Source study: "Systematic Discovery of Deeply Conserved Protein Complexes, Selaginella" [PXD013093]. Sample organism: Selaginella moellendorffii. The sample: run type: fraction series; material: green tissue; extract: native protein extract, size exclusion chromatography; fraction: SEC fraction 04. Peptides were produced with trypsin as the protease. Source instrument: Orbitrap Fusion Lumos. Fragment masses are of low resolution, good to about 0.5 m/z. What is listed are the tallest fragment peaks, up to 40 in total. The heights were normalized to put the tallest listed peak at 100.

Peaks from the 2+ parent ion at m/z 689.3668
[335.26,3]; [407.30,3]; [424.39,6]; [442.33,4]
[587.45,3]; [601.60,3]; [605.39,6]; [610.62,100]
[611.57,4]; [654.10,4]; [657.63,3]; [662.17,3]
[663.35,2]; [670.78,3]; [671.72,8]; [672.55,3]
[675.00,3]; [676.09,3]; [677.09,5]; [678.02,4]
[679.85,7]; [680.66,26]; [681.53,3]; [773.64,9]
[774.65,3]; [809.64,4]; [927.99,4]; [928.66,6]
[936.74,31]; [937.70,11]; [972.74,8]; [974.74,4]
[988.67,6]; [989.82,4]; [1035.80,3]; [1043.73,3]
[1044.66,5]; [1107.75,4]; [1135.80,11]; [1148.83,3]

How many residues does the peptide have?
Number of residues: 13.

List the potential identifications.
ASPSVYPVEISTK
ID confidence: 99%

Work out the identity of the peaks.
335.26 -> y3, 424.39 -> b5-H2O, 442.33 -> b5, 587.45 -> b6-H2O, 605.39 -> b6, 610.62 -> y11^2, 654.10 -> y12^2, 680.66 -> prec-H2O^2, 773.64 -> y7, 774.65 -> y7 M+1, 936.74 -> y8, 937.70 -> y8 M+1, 1035.80 -> y9, 1043.73 -> b10

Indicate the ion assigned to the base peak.
Ion: y11^2. m/z: 610.62. Corresponds to the last 11 residues (PSVYPVEISTK), charge 2+.

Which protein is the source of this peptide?
Carbohydrate-binding-like fold protein (SELMODRAFT_173602, D8RRP8), residues 1012 to 1024; number of other genes with the same peptide: 1.

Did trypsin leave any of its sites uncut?
Missed cleavages: none.

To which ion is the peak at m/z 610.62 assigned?
At m/z 610.62 the ion is y11^2, which denotes the last 11 residues (PSVYPVEISTK), charge 2+.